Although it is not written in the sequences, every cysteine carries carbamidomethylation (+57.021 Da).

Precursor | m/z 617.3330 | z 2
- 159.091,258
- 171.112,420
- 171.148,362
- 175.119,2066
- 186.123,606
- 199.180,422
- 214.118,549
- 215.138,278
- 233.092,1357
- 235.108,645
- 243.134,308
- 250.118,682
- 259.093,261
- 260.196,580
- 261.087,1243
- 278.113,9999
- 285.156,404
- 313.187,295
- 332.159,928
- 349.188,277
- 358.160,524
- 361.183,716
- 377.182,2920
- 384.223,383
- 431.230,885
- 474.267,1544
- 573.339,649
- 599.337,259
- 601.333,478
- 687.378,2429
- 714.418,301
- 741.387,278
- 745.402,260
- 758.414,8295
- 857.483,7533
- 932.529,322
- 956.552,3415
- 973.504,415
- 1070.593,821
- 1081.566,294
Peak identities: 171.112 VA internal, 175.119 y_1, 186.123 NV-CO internal, 214.118 NV internal, 250.118 a_2, 261.087 b_2-NH3, 278.113 b_2, 285.156 VAN internal, 313.187 NVV internal, 349.188 a_3, 361.183 y_3, 377.182 b_3, 384.223 NVVA internal, 474.267 y_4, 573.339 y_5, 687.378 y_6, 741.387 y_7-NH3, 758.414 y_7, 857.483 y_8, 956.552 y_9, 1070.593 y_10
Proposed peptide: YNVVANVIADR, probability 99%
Elemental formula: C54H88N16O17 | Theoretical neutral mass: 1232.6513 Da | Intensity explained: 83% | Bonds covered: 9 of 10 | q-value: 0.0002 | Peptide ends: one end was not made by the enzyme | Stretches of unproven order: A9-D10

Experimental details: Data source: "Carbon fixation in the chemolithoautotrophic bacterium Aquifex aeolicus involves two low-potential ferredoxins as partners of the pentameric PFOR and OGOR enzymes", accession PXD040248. Sample source (organism): Aquifex aeolicus. The sample: strain: VF5; material: cells; medium: SME mineral medium with thiosulfate under H2/CO2; time: late exponential phase; extract: total protein extract (5% SDS), S-Trap digestion. Digestion: trypsin. The instrument was Q Exactive, and the fragmentation method was HCD.